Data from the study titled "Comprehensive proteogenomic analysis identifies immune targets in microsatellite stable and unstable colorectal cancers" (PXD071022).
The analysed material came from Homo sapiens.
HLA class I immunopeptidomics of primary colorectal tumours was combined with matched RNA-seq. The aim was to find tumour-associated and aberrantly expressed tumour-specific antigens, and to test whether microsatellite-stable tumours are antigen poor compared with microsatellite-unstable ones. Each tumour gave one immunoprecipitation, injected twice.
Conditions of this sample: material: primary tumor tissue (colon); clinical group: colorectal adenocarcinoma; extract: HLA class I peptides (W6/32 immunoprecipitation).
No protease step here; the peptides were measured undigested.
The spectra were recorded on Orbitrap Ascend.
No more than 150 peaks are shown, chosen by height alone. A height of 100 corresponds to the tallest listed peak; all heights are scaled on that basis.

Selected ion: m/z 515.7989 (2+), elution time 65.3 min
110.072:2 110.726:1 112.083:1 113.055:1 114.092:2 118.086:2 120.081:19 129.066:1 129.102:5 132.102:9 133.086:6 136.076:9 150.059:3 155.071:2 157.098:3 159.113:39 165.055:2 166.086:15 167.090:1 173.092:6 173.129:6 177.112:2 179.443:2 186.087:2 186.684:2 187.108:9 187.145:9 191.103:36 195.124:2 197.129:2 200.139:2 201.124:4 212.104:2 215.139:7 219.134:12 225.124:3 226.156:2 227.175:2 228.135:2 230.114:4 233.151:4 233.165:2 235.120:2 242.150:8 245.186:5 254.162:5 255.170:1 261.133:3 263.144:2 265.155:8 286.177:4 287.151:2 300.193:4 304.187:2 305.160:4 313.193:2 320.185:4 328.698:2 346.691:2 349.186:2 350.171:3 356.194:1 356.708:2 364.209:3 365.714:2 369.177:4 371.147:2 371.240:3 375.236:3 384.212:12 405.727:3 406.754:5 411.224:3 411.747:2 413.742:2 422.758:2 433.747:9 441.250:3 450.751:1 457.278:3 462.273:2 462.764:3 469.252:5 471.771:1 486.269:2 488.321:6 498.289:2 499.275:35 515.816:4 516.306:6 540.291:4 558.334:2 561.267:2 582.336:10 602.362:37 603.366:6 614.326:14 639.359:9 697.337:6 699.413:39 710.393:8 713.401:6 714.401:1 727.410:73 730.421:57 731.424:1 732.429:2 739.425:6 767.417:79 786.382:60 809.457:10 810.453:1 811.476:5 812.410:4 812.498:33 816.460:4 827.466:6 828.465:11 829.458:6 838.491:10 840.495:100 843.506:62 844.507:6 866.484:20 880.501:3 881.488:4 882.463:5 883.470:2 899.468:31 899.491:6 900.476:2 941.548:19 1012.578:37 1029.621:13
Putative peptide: TLRDQLLTA
Estimated probability: 0.99
Modified residues: none | Formula: C44H79N13O15 | Theoretical neutral mass: 1029.5819 Da | Error: +1.3 ppm | Cleavages seen: 7 of 8 | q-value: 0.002 | Residues whose order the peaks leave open: T1-L2
Assigned peaks:
191.103,y2
304.187,y3
816.460,y7
215.139,b2
371.240,b3
486.269,b4
614.326,b5
727.410,b6
364.209,b6^2
840.495,b7
941.548,b8
173.092,y2-18
286.177,y3-18
197.129,b2-18
411.747,b7-18^2
462.273,b8-18^2
462.764,b8-17^2
187.145,a2
699.413,a6
812.498,a7
Likely interfering peptide: RPSQLGQVF (2+, m/z 516.29): y1 166.086, b2 254.162, y2 265.155, b4 469.252, b5 582.336, b6 639.359, b7 767.417, b8 866.484